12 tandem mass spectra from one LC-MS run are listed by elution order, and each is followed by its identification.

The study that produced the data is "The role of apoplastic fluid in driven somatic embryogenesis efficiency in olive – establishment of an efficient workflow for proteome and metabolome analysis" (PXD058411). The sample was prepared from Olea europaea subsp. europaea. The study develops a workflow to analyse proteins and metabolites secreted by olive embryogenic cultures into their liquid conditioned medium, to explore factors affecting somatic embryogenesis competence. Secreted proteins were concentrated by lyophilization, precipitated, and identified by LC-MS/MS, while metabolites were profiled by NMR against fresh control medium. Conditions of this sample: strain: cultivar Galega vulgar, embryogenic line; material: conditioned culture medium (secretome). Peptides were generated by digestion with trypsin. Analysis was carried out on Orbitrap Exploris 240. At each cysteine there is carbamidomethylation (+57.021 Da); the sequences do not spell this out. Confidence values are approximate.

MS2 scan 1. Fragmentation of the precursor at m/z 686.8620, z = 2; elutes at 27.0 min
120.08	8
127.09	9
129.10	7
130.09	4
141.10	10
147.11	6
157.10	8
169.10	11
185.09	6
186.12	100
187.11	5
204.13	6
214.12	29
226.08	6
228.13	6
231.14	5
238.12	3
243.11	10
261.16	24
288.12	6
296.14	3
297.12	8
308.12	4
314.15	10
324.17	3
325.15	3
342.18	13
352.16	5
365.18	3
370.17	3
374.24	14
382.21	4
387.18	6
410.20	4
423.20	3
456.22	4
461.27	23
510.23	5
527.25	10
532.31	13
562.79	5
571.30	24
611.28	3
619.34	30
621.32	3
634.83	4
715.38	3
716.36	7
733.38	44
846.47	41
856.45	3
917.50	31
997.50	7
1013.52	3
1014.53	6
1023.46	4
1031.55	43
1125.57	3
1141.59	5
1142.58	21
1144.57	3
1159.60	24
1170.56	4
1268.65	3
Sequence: NVQNALNSASLGGK
How sure: high
Modified residues: none; Explained intensity: 79%; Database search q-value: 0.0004; Organism: Olea europaea
Identified fragments:
120.08	8 = n/a
127.09	9 = n/a
129.10	7 = y1-H2O
130.09	4 = y1-NH3
141.10	10 = n/a
147.11	6 = y1
157.10	8 = n/a
169.10	11 = n/a
185.09	6 = n/a
186.12	100 = a2
187.11	5 = y2-NH3
204.13	6 = y2
214.12	29 = b2
226.08	6 = n/a
228.13	6 = internal VQ
231.14	5 = n/a
238.12	3 = n/a
243.11	10 = internal QN
261.16	24 = y3
288.12	6 = n/a
296.14	3 = n/a
297.12	8 = n/a
308.12	4 = n/a
314.15	10 = internal QNA
324.17	3 = b3-H2O
325.15	3 = b3-NH3
342.18	13 = b3
352.16	5 = n/a
365.18	3 = n/a
370.17	3 = n/a
374.24	14 = y4
382.21	4 = n/a
387.18	6 = n/a
410.20	4 = n/a
423.20	3 = n/a
456.22	4 = b4
461.27	23 = y5
510.23	5 = b5-NH3
527.25	10 = b5
532.31	13 = y6
562.79	5 = n/a
571.30	24 = y12-H2O^2
611.28	3 = n/a
619.34	30 = y7
621.32	3 = y13-NH3^2
634.83	4 = n/a
715.38	3 = y8-H2O
716.36	7 = y8-NH3
733.38	44 = y8
846.47	41 = y9
856.45	3 = n/a
917.50	31 = y10
997.50	7 = n/a
1013.52	3 = n/a
1014.53	6 = y11-NH3
1023.46	4 = n/a
1031.55	43 = y11
1125.57	3 = n/a
1141.59	5 = y12-H2O
1142.58	21 = y12-NH3
1144.57	3 = n/a
1159.60	24 = y12
1170.56	4 = n/a
1268.65	3 = n/a

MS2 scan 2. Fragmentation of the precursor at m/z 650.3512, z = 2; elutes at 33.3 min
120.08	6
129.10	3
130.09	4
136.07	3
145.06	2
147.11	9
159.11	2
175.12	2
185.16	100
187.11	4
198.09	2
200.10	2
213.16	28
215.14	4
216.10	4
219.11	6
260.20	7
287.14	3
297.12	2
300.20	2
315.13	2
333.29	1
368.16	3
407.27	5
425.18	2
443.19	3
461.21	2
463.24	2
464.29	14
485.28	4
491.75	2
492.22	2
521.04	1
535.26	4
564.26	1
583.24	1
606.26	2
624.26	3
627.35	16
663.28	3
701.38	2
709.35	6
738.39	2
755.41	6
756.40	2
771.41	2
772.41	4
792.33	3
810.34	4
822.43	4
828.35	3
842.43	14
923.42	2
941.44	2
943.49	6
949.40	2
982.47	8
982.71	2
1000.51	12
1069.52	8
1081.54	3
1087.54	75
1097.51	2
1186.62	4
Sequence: LVSGTSQYGFIK
How sure: high
Modified residues: none; Explained intensity: 76%; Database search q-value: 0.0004; Organism: Olea europaea
Identified fragments:
120.08	6 = immonium F
129.10	3 = y1-H2O
130.09	4 = y1-NH3
136.07	3 = immonium Y
145.06	2 = internal SG
147.11	9 = y1
159.11	2 = internal VS-CO
175.12	2 = n/a
185.16	100 = a2
187.11	4 = internal VS
198.09	2 = internal SQ-H2O
200.10	2 = n/a
213.16	28 = b2
215.14	4 = n/a
216.10	4 = internal SQ
219.11	6 = n/a
260.20	7 = y2
287.14	3 = n/a
297.12	2 = n/a
300.20	2 = n/a
315.13	2 = n/a
333.29	1 = n/a
368.16	3 = internal YGF
407.27	5 = y3
425.18	2 = n/a
443.19	3 = n/a
461.21	2 = n/a
463.24	2 = y8-H2O^2
464.29	14 = y4
485.28	4 = n/a
491.75	2 = y9-H2O^2
492.22	2 = n/a
521.04	1 = n/a
535.26	4 = n/a
564.26	1 = n/a
583.24	1 = n/a
606.26	2 = n/a
624.26	3 = n/a
627.35	16 = y5
663.28	3 = n/a
701.38	2 = n/a
709.35	6 = n/a
738.39	2 = y6-NH3
755.41	6 = y6
756.40	2 = n/a
771.41	2 = n/a
772.41	4 = n/a
792.33	3 = n/a
810.34	4 = n/a
822.43	4 = n/a
828.35	3 = n/a
842.43	14 = y7
923.42	2 = n/a
941.44	2 = n/a
943.49	6 = y8
949.40	2 = n/a
982.47	8 = n/a
982.71	2 = n/a
1000.51	12 = y9
1069.52	8 = y10-H2O
1081.54	3 = n/a
1087.54	75 = y10
1097.51	2 = n/a
1186.62	4 = n/a

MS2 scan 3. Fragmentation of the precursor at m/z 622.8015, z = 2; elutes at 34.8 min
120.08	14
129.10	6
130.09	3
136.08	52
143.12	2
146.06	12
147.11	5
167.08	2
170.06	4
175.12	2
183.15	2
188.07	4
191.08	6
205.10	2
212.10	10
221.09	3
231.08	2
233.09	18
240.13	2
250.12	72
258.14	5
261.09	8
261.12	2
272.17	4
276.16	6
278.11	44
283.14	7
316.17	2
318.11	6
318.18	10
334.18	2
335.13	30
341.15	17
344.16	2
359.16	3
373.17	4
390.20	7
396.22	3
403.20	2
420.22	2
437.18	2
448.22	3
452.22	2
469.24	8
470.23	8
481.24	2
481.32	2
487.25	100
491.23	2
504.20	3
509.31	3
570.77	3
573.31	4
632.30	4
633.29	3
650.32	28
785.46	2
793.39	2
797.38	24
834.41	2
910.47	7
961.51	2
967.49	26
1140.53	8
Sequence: NYGLFYPNEK
How sure: high
Modified residues: none; Explained intensity: 82%; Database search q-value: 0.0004
Identified fragments:
120.08	14 = immonium F
129.10	6 = y1-H2O
130.09	3 = y1-NH3
136.08	52 = immonium Y
143.12	2 = n/a
146.06	12 = n/a
147.11	5 = y1
167.08	2 = n/a
170.06	4 = n/a
175.12	2 = n/a
183.15	2 = n/a
188.07	4 = n/a
191.08	6 = n/a
205.10	2 = n/a
212.10	10 = internal PN
221.09	3 = internal YG
231.08	2 = n/a
233.09	18 = n/a
240.13	2 = n/a
250.12	72 = a2
258.14	5 = y2-H2O
261.09	8 = b2-NH3
261.12	2 = n/a
272.17	4 = n/a
276.16	6 = y2
278.11	44 = b2
283.14	7 = n/a
316.17	2 = n/a
318.11	6 = b3-NH3
318.18	10 = internal GLF
334.18	2 = internal YGL
335.13	30 = b3
341.15	17 = internal PNE
344.16	2 = n/a
359.16	3 = n/a
373.17	4 = y3-NH3
390.20	7 = y3
396.22	3 = n/a
403.20	2 = n/a
420.22	2 = a4
437.18	2 = n/a
448.22	3 = b4
452.22	2 = n/a
469.24	8 = y4-H2O
470.23	8 = y4-NH3
481.24	2 = internal YGLF
481.32	2 = n/a
487.25	100 = y4
491.23	2 = n/a
504.20	3 = n/a
509.31	3 = n/a
570.77	3 = n/a
573.31	4 = n/a
632.30	4 = y5-H2O
633.29	3 = y5-NH3
650.32	28 = y5
785.46	2 = n/a
793.39	2 = n/a
797.38	24 = y6
834.41	2 = n/a
910.47	7 = y7
961.51	2 = n/a
967.49	26 = y8
1140.53	8 = n/a

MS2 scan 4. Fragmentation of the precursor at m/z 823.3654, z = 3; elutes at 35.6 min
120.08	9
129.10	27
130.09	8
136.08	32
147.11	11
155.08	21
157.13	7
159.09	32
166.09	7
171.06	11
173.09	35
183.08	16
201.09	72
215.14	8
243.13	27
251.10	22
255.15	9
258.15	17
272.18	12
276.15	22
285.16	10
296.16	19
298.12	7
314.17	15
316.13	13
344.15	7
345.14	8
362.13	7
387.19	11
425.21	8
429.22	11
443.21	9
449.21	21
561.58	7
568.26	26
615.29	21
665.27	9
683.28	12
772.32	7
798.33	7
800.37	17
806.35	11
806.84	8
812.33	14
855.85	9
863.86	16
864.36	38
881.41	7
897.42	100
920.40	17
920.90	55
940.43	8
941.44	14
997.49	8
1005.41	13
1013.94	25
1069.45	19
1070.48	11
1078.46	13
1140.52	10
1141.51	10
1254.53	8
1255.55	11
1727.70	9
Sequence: EALEWLDDNQNAEKEDYEEK
How sure: high
Modified residues: none; Explained intensity: 45%; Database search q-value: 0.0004
Identified fragments:
120.08	9 = n/a
129.10	27 = y1-H2O
130.09	8 = y1-NH3
136.08	32 = immonium Y
147.11	11 = y1
155.08	21 = n/a
157.13	7 = n/a
159.09	32 = immonium W
166.09	7 = n/a
171.06	11 = n/a
173.09	35 = a2
183.08	16 = b2-H2O
201.09	72 = b2
215.14	8 = internal LE-CO
243.13	27 = internal LE
251.10	22 = n/a
255.15	9 = n/a
258.15	17 = y2-H2O
272.18	12 = n/a
276.15	22 = y2
285.16	10 = n/a
296.16	19 = b3-H2O
298.12	7 = internal EW-H2O
314.17	15 = b3
316.13	13 = internal EW
344.15	7 = internal LDD
345.14	8 = n/a
362.13	7 = n/a
387.19	11 = y3-H2O
425.21	8 = b4-H2O
429.22	11 = internal LEW
443.21	9 = b4
449.21	21 = n/a
561.58	7 = n/a
568.26	26 = y4
615.29	21 = n/a
665.27	9 = y5-H2O
683.28	12 = y5
772.32	7 = n/a
798.33	7 = n/a
800.37	17 = n/a
806.35	11 = n/a
806.84	8 = n/a
812.33	14 = y6
855.85	9 = n/a
863.86	16 = n/a
864.36	38 = n/a
881.41	7 = n/a
897.42	100 = n/a
920.40	17 = y15^2
920.90	55 = n/a
940.43	8 = y7
941.44	14 = n/a
997.49	8 = n/a
1005.41	13 = n/a
1013.94	25 = n/a
1069.45	19 = n/a
1070.48	11 = n/a
1078.46	13 = n/a
1140.52	10 = n/a
1141.51	10 = n/a
1254.53	8 = n/a
1255.55	11 = n/a
1727.70	9 = n/a

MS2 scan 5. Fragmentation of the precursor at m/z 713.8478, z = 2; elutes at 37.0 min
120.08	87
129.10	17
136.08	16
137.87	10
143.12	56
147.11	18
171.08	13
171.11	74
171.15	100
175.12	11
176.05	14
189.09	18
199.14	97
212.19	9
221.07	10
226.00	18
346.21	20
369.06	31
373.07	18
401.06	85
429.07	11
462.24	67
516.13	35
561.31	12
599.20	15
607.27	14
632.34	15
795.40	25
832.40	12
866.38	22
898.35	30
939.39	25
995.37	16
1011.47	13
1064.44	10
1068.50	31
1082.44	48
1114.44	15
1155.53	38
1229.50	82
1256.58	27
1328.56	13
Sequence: VATSGTDYAVWEK
How sure: high
Modified residues: none; Explained intensity: 33%; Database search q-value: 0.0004
Identified fragments:
120.08	87 = n/a
129.10	17 = y1-H2O
136.08	16 = immonium Y
137.87	10 = n/a
143.12	56 = a2
147.11	18 = y1
171.08	13 = n/a
171.11	74 = b2
171.15	100 = n/a
175.12	11 = n/a
176.05	14 = n/a
189.09	18 = n/a
199.14	97 = n/a
212.19	9 = n/a
221.07	10 = n/a
226.00	18 = n/a
346.21	20 = n/a
369.06	31 = n/a
373.07	18 = n/a
401.06	85 = n/a
429.07	11 = n/a
462.24	67 = y3
516.13	35 = n/a
561.31	12 = y4
599.20	15 = n/a
607.27	14 = n/a
632.34	15 = y5
795.40	25 = y6
832.40	12 = n/a
866.38	22 = b9
898.35	30 = n/a
939.39	25 = n/a
995.37	16 = n/a
1011.47	13 = y8
1064.44	10 = n/a
1068.50	31 = y9
1082.44	48 = n/a
1114.44	15 = n/a
1155.53	38 = y10
1229.50	82 = n/a
1256.58	27 = y11
1328.56	13 = n/a

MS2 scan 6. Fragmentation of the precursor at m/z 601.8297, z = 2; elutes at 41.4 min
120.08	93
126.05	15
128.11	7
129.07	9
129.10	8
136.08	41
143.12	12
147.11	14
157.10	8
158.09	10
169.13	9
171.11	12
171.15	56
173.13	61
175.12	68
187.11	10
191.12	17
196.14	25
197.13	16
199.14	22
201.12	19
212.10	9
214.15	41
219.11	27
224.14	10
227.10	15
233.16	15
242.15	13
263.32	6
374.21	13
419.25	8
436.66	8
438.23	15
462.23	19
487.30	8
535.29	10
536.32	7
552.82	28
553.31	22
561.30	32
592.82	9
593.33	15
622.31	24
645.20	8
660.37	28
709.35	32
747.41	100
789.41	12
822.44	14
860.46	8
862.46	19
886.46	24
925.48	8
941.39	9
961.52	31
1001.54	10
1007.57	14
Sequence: QIVDPNTLFR
How sure: high
Modified residues: none; Explained intensity: 38%; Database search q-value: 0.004
Identified fragments:
120.08	93 = immonium F
126.05	15 = n/a
128.11	7 = n/a
129.07	9 = n/a
129.10	8 = n/a
136.08	41 = n/a
143.12	12 = n/a
147.11	14 = n/a
157.10	8 = n/a
158.09	10 = y1-NH3
169.13	9 = n/a
171.11	12 = n/a
171.15	56 = n/a
173.13	61 = n/a
175.12	68 = y1
187.11	10 = n/a
191.12	17 = n/a
196.14	25 = n/a
197.13	16 = n/a
199.14	22 = n/a
201.12	19 = n/a
212.10	9 = n/a
214.15	41 = a2
219.11	27 = n/a
224.14	10 = b2-H2O
227.10	15 = n/a
233.16	15 = n/a
242.15	13 = b2
263.32	6 = n/a
374.21	13 = y6^2
419.25	8 = n/a
436.66	8 = n/a
438.23	15 = b4-H2O
462.23	19 = n/a
487.30	8 = n/a
535.29	10 = b5-H2O
536.32	7 = y4
552.82	28 = n/a
553.31	22 = n/a
561.30	32 = n/a
592.82	9 = parent-H2O^2
593.33	15 = parent-NH3^2
622.31	24 = n/a
645.20	8 = n/a
660.37	28 = n/a
709.35	32 = n/a
747.41	100 = y6
789.41	12 = n/a
822.44	14 = n/a
860.46	8 = n/a
862.46	19 = y7
886.46	24 = n/a
925.48	8 = n/a
941.39	9 = n/a
961.52	31 = y8
1001.54	10 = n/a
1007.57	14 = n/a

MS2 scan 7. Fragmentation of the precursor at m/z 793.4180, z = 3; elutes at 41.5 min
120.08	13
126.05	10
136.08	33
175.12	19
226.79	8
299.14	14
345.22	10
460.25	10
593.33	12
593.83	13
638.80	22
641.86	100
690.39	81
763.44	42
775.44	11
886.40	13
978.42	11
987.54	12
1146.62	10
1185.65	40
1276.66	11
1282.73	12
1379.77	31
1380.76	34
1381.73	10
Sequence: TASQAAANNGIPPPTSNLNALISR
How sure: fairly high
Modified residues: none; Explained intensity: 59%; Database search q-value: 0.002; Organism: Olea europaea
Identified fragments:
120.08	13 = n/a
126.05	10 = n/a
136.08	33 = n/a
175.12	19 = y1
226.79	8 = n/a
299.14	14 = n/a
345.22	10 = n/a
460.25	10 = n/a
593.33	12 = y11^2
593.83	13 = y11^2 M+1
638.80	22 = n/a
641.86	100 = y12^2
690.39	81 = y13^2
763.44	42 = n/a
775.44	11 = y15^2
886.40	13 = b10
978.42	11 = n/a
987.54	12 = y9
1146.62	10 = n/a
1185.65	40 = y11
1276.66	11 = n/a
1282.73	12 = y12
1379.77	31 = y13
1380.76	34 = n/a
1381.73	10 = n/a

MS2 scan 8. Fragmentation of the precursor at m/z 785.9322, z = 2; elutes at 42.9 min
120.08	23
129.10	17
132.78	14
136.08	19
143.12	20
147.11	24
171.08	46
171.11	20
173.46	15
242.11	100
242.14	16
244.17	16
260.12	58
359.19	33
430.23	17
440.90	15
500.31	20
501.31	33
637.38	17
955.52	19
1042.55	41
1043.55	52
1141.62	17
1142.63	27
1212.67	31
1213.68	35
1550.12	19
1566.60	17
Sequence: TSAVAVSGISYQFIK
How sure: fairly high
Modified residues: none; Explained intensity: 73%; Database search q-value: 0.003; Organism: Olea europaea
Identified fragments:
120.08	23 = immonium F
129.10	17 = y1-H2O
132.78	14 = n/a
136.08	19 = immonium Y
143.12	20 = internal AV-CO
147.11	24 = y1
171.08	46 = b2-H2O
171.11	20 = internal AV
173.46	15 = n/a
242.11	100 = b3-H2O
242.14	16 = n/a
244.17	16 = n/a
260.12	58 = b3
359.19	33 = b4
430.23	17 = b5
440.90	15 = n/a
500.31	20 = n/a
501.31	33 = n/a
637.38	17 = n/a
955.52	19 = y8
1042.55	41 = y9
1043.55	52 = y9 M+1
1141.62	17 = y10
1142.63	27 = n/a
1212.67	31 = y11
1213.68	35 = y11 M+1
1550.12	19 = n/a
1566.60	17 = n/a

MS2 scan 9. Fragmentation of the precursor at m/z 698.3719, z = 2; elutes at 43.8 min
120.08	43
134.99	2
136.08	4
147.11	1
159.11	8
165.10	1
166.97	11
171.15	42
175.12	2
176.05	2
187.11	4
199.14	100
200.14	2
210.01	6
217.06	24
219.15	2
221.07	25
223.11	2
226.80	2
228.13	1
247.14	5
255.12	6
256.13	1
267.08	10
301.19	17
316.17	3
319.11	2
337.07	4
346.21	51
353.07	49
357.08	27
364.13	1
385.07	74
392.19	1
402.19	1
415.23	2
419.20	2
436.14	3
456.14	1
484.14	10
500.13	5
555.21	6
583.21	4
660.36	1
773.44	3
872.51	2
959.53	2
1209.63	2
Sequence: SVSYSVIDGDLLK
How sure: fairly high
Modified residues: none; Explained intensity: 5%; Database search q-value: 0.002; Organism: Olea europaea
Identified fragments:
120.08	43 = n/a
134.99	2 = n/a
136.08	4 = immonium Y
147.11	1 = y1
159.11	8 = a2
165.10	1 = n/a
166.97	11 = n/a
171.15	42 = n/a
175.12	2 = n/a
176.05	2 = n/a
187.11	4 = b2
199.14	100 = n/a
200.14	2 = n/a
210.01	6 = n/a
217.06	24 = n/a
219.15	2 = n/a
221.07	25 = n/a
223.11	2 = n/a
226.80	2 = n/a
228.13	1 = n/a
247.14	5 = n/a
255.12	6 = n/a
256.13	1 = b3-H2O
267.08	10 = n/a
301.19	17 = n/a
316.17	3 = n/a
319.11	2 = n/a
337.07	4 = n/a
346.21	51 = n/a
353.07	49 = n/a
357.08	27 = n/a
364.13	1 = n/a
385.07	74 = n/a
392.19	1 = n/a
402.19	1 = n/a
415.23	2 = n/a
419.20	2 = b4-H2O
436.14	3 = n/a
456.14	1 = n/a
484.14	10 = n/a
500.13	5 = n/a
555.21	6 = n/a
583.21	4 = n/a
660.36	1 = y6
773.44	3 = y7
872.51	2 = y8
959.53	2 = y9
1209.63	2 = y11

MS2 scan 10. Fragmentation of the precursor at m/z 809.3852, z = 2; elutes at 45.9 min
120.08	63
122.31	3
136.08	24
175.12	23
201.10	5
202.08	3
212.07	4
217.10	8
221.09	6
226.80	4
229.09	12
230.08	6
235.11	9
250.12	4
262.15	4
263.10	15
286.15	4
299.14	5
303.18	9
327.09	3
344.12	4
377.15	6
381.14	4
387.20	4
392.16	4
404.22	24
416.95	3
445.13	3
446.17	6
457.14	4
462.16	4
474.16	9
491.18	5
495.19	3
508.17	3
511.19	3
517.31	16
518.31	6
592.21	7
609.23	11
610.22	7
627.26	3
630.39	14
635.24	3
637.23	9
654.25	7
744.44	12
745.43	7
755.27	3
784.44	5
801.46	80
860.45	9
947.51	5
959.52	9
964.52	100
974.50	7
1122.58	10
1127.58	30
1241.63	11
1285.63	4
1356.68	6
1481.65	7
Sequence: FDNNYYGNLLTQR
How sure: high
Modified residues: none; Explained intensity: 75%; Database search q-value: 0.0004; Organism: Olea europaea
Identified fragments:
120.08	63 = immonium F
122.31	3 = n/a
136.08	24 = immonium Y
175.12	23 = y1
201.10	5 = internal NN-CO
202.08	3 = internal DN-CO
212.07	4 = n/a
217.10	8 = n/a
221.09	6 = internal YG
226.80	4 = n/a
229.09	12 = internal NN
230.08	6 = internal DN
235.11	9 = a2
250.12	4 = n/a
262.15	4 = n/a
263.10	15 = b2
286.15	4 = y2-NH3
299.14	5 = n/a
303.18	9 = y2
327.09	3 = n/a
344.12	4 = internal DNN
377.15	6 = b3
381.14	4 = n/a
387.20	4 = y3-NH3
392.16	4 = n/a
404.22	24 = y3
416.95	3 = n/a
445.13	3 = n/a
446.17	6 = n/a
457.14	4 = n/a
462.16	4 = n/a
474.16	9 = b4-NH3
491.18	5 = b4
495.19	3 = n/a
508.17	3 = n/a
511.19	3 = n/a
517.31	16 = y4
518.31	6 = n/a
592.21	7 = n/a
609.23	11 = n/a
610.22	7 = n/a
627.26	3 = n/a
630.39	14 = y5
635.24	3 = n/a
637.23	9 = b5-NH3
654.25	7 = b5
744.44	12 = y6
745.43	7 = n/a
755.27	3 = n/a
784.44	5 = y7-NH3
801.46	80 = y7
860.45	9 = n/a
947.51	5 = y8-NH3
959.52	9 = n/a
964.52	100 = y8
974.50	7 = n/a
1122.58	10 = n/a
1127.58	30 = y9
1241.63	11 = y10
1285.63	4 = n/a
1356.68	6 = n/a
1481.65	7 = n/a

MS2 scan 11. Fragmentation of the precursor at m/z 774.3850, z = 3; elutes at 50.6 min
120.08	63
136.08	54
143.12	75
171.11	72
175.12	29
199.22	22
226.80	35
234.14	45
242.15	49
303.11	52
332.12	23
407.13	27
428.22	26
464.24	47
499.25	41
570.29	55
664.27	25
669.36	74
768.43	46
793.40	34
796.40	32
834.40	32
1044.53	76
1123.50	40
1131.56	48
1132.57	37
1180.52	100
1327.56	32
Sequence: VAAAADAVVLIM[Oxidation]GSDQSIETESK
How sure: fairly high
Modified residues: oxidation on M12; Explained intensity: 55%; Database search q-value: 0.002; Organism: Olea europaea
Identified fragments:
120.08	63 = n/a
136.08	54 = n/a
143.12	75 = a2
171.11	72 = b2
175.12	29 = n/a
199.22	22 = n/a
226.80	35 = n/a
234.14	45 = y2
242.15	49 = b3
303.11	52 = n/a
332.12	23 = n/a
407.13	27 = n/a
428.22	26 = n/a
464.24	47 = y4
499.25	41 = b6
570.29	55 = b7
664.27	25 = n/a
669.36	74 = b8
768.43	46 = b9
793.40	34 = y7
796.40	32 = n/a
834.40	32 = n/a
1044.53	76 = n/a
1123.50	40 = y10
1131.56	48 = n/a
1132.57	37 = n/a
1180.52	100 = y11
1327.56	32 = y12

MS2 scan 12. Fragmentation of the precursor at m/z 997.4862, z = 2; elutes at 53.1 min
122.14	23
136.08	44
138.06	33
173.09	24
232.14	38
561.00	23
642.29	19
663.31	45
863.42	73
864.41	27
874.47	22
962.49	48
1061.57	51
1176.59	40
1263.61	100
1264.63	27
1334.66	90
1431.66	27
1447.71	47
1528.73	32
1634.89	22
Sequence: TATSGELASDVVSIQSTDGR
How sure: high
Modified residues: none; Explained intensity: 69%; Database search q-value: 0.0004; Organism: Olea europaea
Identified fragments:
122.14	23 = n/a
136.08	44 = n/a
138.06	33 = n/a
173.09	24 = b2
232.14	38 = y2
561.00	23 = n/a
642.29	19 = n/a
663.31	45 = y6
863.42	73 = y8
864.41	27 = n/a
874.47	22 = n/a
962.49	48 = y9
1061.57	51 = y10
1176.59	40 = y11
1263.61	100 = y12
1264.63	27 = n/a
1334.66	90 = y13
1431.66	27 = n/a
1447.71	47 = y14
1528.73	32 = b16-H2O
1634.89	22 = n/a